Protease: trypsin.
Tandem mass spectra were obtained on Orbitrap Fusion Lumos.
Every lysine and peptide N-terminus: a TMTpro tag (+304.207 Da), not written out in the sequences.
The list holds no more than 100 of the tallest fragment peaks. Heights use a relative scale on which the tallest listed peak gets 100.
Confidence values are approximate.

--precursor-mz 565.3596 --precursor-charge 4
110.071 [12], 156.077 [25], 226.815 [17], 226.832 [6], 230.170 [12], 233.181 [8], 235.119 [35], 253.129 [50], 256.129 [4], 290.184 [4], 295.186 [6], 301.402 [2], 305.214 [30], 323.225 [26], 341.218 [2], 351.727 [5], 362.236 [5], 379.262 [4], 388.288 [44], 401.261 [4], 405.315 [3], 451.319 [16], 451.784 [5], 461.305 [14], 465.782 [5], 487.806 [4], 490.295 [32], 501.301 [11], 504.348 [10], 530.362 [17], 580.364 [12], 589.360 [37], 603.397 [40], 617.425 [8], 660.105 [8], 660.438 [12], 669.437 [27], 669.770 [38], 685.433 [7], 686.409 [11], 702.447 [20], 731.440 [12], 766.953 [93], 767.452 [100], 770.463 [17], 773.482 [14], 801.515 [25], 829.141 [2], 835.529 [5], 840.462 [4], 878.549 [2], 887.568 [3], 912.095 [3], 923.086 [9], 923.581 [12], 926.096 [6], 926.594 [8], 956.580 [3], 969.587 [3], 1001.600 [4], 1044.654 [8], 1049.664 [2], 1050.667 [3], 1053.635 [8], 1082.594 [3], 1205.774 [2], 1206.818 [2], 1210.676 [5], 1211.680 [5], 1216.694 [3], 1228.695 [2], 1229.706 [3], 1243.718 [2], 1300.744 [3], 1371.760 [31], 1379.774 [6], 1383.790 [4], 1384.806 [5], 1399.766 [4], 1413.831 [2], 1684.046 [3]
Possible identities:
1) GQVLAKPGTIKPH 0.99
Modified residues: only the fixed ones | Theoretical neutral mass: 2257.4092 Da | Share of listed intensity explained: 40% | Bonds covered: 10 of 12 | Precursor neutral mass: 2257.409 Da | Residues the ladder does not order: G8-I10
Ion assignments: imm. H = 110.071 | y(1) = 156.077 | y(2)-H2O = 235.119 | y(2) = 253.129 | int PGT = 256.129 | cleaved tag = 305.214 | int QVL = 341.218 | b(1) = 362.236 | b(2) = 490.295 | b(3) = 589.360 | b(6)(2+) = 603.397 | b(11)(3+) = 669.437 | b(11)(3+) 13C = 669.770 | y(3) = 685.433 | b(4) = 702.447 | b(5) = 773.482 | int PGTIK = 801.515 | y(10)(2+) = 835.529 | y(6) = 956.580 | y(7) = 1053.635 | b(6) = 1205.774